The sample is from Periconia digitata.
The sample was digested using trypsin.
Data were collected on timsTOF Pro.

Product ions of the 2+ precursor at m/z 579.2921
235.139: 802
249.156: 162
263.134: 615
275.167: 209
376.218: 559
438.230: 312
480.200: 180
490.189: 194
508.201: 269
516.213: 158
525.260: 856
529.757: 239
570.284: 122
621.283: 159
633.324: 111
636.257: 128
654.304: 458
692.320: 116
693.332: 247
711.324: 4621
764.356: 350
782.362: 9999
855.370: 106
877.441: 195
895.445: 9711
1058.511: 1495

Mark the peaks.
275.167 is y3, 438.230 is y4, 525.260 is y5, 654.304 is y6, 711.324 is y7, 782.362 is y8, 895.445 is y9, 1058.511 is y10, 529.757 is y10(2+), 263.134 is b2, 376.218 is b3, 633.324 is b6, 764.356 is y8-H2O, 877.441 is y9-H2O, 235.139 is a2, 570.284 is precursor-H2O(2+)

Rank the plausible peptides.
VYIAGESYAGK [0.99]

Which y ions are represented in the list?
y3, y4, y5, y6, y7, y8, y9 and y10.

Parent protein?
Carboxypeptidase (PDIGIT_LOCUS6610, A0A9W4UCM6), residues 207 to 217.

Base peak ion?
The peak at m/z 782.362 is y8: the last 8 residues (AGESYAGK), charge 1+.

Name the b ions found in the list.
b2, b3 and b6.